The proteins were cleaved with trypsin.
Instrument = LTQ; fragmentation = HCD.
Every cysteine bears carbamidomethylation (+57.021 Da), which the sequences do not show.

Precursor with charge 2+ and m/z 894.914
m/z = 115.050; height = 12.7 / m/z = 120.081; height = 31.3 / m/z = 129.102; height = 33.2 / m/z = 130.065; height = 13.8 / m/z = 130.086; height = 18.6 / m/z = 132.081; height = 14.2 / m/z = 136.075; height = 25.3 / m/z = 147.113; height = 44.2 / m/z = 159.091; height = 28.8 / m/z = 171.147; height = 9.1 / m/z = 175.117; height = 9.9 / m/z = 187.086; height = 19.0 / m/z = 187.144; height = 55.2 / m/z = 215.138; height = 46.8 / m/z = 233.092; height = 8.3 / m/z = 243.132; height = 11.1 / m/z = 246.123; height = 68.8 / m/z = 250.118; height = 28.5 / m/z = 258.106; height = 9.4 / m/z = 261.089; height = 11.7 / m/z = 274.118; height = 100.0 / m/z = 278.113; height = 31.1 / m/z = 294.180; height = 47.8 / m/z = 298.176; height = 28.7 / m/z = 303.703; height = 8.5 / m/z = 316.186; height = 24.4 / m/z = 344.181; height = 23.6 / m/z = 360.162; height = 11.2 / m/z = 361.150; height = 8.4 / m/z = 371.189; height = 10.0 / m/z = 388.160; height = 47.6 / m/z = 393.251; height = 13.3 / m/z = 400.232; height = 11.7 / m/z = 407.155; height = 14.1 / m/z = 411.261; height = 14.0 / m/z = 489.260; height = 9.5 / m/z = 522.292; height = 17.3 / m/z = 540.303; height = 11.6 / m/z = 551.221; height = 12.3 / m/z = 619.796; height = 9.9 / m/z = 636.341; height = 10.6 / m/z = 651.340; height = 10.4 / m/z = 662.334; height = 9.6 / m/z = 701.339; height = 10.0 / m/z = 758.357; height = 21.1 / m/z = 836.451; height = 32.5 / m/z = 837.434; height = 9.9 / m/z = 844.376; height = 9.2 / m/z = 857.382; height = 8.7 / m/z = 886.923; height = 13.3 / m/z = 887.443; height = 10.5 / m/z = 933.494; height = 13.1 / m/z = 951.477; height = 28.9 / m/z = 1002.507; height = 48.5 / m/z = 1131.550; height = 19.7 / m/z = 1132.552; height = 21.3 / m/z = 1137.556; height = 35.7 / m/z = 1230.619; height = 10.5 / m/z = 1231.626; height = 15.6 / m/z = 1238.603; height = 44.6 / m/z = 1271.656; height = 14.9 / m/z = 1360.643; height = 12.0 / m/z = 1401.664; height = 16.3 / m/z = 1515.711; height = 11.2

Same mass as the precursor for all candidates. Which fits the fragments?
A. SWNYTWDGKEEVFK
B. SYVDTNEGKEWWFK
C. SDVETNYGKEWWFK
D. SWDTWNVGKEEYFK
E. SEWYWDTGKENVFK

A, that is, SWNYTWDGKEEVFK.

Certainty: 0.99
Peaks accounted for: immonium F 120.081, y1-H2O 129.102, y1-NH3 130.086, immonium Y 136.075, y1 147.113, immonium W 159.091, a2 246.123, int NY-CO 250.118, b2 274.118, int NY 278.113, y2 294.180, a3 360.162, b3 388.160, y3 393.251, y4 522.292, b4 551.221, y5 651.340, y11++ 701.339, y12++ 758.357, y7 836.451, y8 951.477, y9 1137.556, y10 1238.603, y11 1401.664, y12 1515.711